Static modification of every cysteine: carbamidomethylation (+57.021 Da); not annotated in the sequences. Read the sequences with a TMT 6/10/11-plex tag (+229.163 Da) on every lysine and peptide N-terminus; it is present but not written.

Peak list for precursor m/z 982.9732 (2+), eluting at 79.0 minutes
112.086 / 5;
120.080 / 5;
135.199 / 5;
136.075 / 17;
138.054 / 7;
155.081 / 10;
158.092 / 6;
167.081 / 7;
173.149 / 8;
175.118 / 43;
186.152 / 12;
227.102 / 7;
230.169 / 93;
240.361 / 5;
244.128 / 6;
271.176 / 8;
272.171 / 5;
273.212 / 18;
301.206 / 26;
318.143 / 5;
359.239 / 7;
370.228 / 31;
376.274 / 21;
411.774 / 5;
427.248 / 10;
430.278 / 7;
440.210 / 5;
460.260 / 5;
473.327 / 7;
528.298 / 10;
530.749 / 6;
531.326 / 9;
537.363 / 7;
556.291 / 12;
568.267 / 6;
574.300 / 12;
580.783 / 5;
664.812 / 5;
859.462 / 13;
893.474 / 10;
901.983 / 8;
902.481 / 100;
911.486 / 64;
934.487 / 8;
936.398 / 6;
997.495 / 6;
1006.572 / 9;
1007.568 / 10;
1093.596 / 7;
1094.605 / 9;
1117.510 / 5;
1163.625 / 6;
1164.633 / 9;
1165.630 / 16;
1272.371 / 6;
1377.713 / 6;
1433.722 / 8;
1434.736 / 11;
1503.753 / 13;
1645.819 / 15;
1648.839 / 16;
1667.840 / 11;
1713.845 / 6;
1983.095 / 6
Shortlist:
1. AS[Phospho]GEM[Oxidation]ASAQYITAALR [very strong, 99%]
Chemical formula: C77[13C]4H135N21[15N]O30PS
Calculated mass: 1963.9277 Da
Precursor error: +2.1 ppm
Share of listed intensity explained: 41%
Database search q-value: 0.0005
Species: Homo sapiens
Labelled peaks:
imm R-NH3: 112.09
imm Y: 136.08
y1-NH3: 158.09
y1: 175.12
whole tag: 230.17
internal-TAA: 244.13
y2-NH3: 271.18
a1: 273.21
b1: 301.21
y3: 359.24
b2-H3PO4: 370.23
b3-H3PO4: 427.25
y4: 430.28
a2: 440.21
y5: 531.33
b4-H3PO4: 556.29
y9: 1006.57
y9 isotope: 1007.57
y10: 1093.60
y10 isotope: 1094.61
y11: 1164.63

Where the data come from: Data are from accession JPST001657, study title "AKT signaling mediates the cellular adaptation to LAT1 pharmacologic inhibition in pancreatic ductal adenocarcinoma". The biological source of the sample is Homo sapiens. Enzyme used for proteolysis: trypsin. MS/MS acquired on Q Exactive.